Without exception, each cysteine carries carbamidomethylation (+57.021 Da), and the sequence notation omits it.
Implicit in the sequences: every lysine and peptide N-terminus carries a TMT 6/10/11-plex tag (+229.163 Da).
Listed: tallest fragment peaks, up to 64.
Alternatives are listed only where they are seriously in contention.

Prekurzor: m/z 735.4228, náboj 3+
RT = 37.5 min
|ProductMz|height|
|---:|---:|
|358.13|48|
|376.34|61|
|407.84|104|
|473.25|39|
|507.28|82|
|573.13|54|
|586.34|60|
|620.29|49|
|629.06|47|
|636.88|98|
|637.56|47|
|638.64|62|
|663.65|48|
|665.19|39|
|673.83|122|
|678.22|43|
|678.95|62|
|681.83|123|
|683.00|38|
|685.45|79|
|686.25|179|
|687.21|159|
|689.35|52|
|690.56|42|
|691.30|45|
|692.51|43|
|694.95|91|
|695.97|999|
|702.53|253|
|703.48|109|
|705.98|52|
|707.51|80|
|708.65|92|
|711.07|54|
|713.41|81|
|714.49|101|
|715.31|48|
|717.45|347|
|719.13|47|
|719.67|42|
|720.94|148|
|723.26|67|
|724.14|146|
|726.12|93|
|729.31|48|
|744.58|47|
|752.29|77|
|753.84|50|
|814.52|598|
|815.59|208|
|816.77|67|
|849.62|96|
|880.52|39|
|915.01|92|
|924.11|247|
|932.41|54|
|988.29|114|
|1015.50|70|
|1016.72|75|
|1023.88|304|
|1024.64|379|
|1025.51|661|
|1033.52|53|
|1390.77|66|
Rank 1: QSQETETKPPIMK
Probability: 99%
Could also be: none
PTMs: only the fixed ones; Calculated monoisotopic mass: 2203.2491 Da; Mass error: -1.1 ppm; Matched intensity: 48%; Backbone bonds with an ion: 11 of 12; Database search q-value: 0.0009; Observed mass: 2203.247 Da; Stretches of unproven order: T5-E6
Interpreted peaks: {"376.34": "y1", "407.84": "y5²⁺", "507.28": "y2", "573.13": "b3", "586.34": "y6²⁺", "620.29": "y3", "636.88": "y7²⁺", "695.97": "b8²⁺", "702.53": "b4", "703.48": "b4 13C", "717.45": "y4", "744.58": "b9²⁺", "752.29": "y9²⁺", "814.52": "y5", "815.59": "y5 13C", "849.62": "b11²⁺", "880.52": "y11²⁺", "915.01": "b12²⁺ or y12-H2O²⁺", "924.11": "y12²⁺", "932.41": "b6", "1015.50": "b7-H2O", "1033.52": "b7", "1390.77": "b8"}

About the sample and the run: Sample species: Mus musculus. Sample conditions: strain: embryonic stem cells; material: cells; extract: CAPTURE2.0 biotin pull-down (biotinylated dCas9 with MIR-targeting sgRNAs). Peptides were generated by digestion with trypsin. Mass spectrometer Orbitrap Eclipse, fragmentation CID. Fragment masses are of low resolution, good to about 0.5 m/z.